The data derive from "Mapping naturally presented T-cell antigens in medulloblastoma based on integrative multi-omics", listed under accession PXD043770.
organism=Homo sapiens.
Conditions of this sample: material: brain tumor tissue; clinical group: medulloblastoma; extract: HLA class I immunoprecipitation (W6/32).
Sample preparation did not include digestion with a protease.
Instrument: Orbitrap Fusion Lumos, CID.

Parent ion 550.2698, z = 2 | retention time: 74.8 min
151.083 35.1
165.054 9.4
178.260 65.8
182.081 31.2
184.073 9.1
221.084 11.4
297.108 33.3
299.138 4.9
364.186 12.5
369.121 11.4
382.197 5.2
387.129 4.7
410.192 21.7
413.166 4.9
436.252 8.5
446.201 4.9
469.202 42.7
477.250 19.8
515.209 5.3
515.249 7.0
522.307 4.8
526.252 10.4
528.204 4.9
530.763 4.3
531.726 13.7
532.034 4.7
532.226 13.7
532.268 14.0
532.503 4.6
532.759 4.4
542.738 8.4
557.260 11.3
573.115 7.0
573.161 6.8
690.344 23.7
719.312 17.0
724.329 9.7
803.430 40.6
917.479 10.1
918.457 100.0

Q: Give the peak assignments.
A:
  182.081 y_1
  297.108 y_2
  410.192 y_3
  557.260 y_4
  690.344 b_6
  803.430 b_7
  918.457 b_8
  526.252 b_5-NH3

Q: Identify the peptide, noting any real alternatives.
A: VLSENFLDY 99%

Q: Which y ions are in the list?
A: y1, y2, y3 and y4.

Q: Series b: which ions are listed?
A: b6, b7 and b8.